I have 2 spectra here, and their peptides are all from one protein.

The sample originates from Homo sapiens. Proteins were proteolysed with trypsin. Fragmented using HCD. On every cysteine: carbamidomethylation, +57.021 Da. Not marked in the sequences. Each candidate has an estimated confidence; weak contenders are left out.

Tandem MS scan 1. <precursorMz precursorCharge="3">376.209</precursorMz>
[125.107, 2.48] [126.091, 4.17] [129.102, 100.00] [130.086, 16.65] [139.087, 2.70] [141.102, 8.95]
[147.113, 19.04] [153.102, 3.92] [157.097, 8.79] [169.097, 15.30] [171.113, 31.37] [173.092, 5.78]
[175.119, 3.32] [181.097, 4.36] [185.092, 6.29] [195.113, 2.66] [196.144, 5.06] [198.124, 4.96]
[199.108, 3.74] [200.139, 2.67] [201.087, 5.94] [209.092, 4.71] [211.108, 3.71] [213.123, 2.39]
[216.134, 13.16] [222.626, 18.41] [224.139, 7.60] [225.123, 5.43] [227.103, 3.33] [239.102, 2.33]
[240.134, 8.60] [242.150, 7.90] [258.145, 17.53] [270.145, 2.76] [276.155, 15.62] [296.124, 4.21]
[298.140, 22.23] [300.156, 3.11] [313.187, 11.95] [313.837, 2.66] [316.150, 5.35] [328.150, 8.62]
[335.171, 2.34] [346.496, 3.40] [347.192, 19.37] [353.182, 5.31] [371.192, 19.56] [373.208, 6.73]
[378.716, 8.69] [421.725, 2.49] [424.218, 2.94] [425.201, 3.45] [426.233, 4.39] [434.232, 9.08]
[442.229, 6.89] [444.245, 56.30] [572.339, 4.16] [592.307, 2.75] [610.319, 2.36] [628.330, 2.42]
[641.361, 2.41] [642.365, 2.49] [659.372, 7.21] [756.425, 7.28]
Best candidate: (ac)-AKEPSKPAEK
Est. probability: 0.99
Fragment annotation: 129.102 y1-H2O, 444.245 y4, 298.140 PAE internal, 371.192 b3, 347.192 y3, 147.113 y1, 222.626 y4²⁺, 258.145 y2-H2O, 130.086 y1-NH3, 276.155 y2, 169.097 PA internal, 216.134 SK internal, 313.187 PSK internal, 434.232 y8-H2O²⁺, 141.102 PA-CO internal, 157.097 PS-CO internal, 378.716 y7²⁺, 242.150 b2, 224.139 b2-H2O, 756.425 y7, 659.372 y6, 442.229 KEPS internal, 185.092 PS internal, 201.087 AE internal, 173.092 AE-CO internal, 225.123 b2-NH3, 353.182 b3-H2O, 198.124 SK-H2O internal, 209.092 EP-H2O internal, 426.233 b8²⁺, 572.339 y5, 199.108 EP-CO internal, 227.103 EP internal, 641.361 y6-H2O, 610.319 PSKPAE internal

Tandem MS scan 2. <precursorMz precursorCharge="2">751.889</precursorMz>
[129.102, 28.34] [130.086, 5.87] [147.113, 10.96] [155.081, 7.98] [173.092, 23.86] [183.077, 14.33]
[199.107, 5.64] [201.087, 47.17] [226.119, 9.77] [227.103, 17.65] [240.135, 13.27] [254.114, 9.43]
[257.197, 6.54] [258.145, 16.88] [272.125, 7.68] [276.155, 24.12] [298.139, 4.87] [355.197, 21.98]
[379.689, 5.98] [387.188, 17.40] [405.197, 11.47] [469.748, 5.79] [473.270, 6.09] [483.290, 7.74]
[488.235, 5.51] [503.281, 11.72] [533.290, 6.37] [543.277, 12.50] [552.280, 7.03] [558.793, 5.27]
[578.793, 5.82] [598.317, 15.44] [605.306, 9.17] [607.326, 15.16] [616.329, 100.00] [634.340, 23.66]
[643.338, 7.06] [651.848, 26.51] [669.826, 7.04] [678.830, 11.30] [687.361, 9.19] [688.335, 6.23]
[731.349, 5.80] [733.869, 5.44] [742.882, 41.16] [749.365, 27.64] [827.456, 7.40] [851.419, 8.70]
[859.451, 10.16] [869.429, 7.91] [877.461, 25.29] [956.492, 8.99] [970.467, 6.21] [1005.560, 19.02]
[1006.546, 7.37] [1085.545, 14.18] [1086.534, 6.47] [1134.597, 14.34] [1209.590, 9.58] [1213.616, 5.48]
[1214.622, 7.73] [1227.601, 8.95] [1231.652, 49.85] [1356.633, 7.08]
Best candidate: EAAPEKKDTKEEK
Est. probability: 0.99
Fragment annotation: 616.329 y10²⁺, 1231.652 y10, 201.087 b2, 742.882 parent-H2O²⁺, 129.102 y1-H2O, 749.365 y6, 651.848 y11²⁺, 877.461 y7, 276.155 y2, 173.092 a2, 634.340 y5, 355.197 PEK internal, 1005.560 y8, 227.103 PE internal, 387.188 y3-H2O, 258.145 y2-H2O, 598.317 PEKKD internal, 607.326 y10-H2O²⁺, 1134.597 y9, 183.077 b2-H2O, 240.135 AAP internal, 503.281 y8²⁺, 405.197 y3, 678.830 b12²⁺, 147.113 y1, 859.451 y7-H2O, 254.114 b3-H2O, 687.361 y12²⁺, 605.306 b11-H2O²⁺, 851.419 b8-H2O, 869.429 b8, 483.290 PEKK internal, 1214.622 y10-NH3, 272.125 b3, 643.338 y11-NH3²⁺, 669.826 b12-H2O²⁺, 257.197 KK internal, 533.290 y4, 473.270 KKDT internal, 130.086 y1-NH3, 731.349 y6-H2O, 199.107 PE-CO internal, 488.235 TKEE internal, 558.793 y9-H2O²⁺, 298.139 APE internal

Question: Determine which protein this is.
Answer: Neurofilament heavy polypeptide (NEFH, P12036).

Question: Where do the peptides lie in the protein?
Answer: AKEPSKPAEK (938-947), EAAPEKKDTKEEK (949-961).

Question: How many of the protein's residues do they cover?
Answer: 23/1020 residues (2%).